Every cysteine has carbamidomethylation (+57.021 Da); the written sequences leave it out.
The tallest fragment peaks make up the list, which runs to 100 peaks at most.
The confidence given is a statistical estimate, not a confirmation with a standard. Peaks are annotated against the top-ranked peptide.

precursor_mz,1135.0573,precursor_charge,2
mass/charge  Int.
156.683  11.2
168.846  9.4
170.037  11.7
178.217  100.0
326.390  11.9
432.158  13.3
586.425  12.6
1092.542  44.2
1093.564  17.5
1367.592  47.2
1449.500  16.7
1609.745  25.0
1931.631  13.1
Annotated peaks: 1092.542 = y10, 1367.592 = y12, 1609.745 = y13
Possible peptides:
1. ATIFNLK[GG]CDPVFDFGTGPR: weak
Observed mass: 2268.100 Da

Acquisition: The analysed material came from Homo sapiens. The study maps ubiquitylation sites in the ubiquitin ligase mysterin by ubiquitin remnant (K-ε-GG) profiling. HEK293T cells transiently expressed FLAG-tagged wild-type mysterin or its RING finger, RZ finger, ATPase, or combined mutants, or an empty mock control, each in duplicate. HEK293T lysates trypsin-digested; K-ε-GG ubiquitin remnant peptides enriched (PTMScan kit); EASY-nLC 1200 C18 120-min gradient; Orbitrap Fusion Lumos DDA, HCD 30%. Sample conditions: strain: HEK293T; material: cells; genotype: mysterin RING finger mutant (H4014N) overexpression; extract: K-ε-GG ubiquitin remnant peptide enrichment. Proteolytic enzyme: trypsin. The spectra come from Orbitrap Fusion Lumos, and fragmentation was by HCD.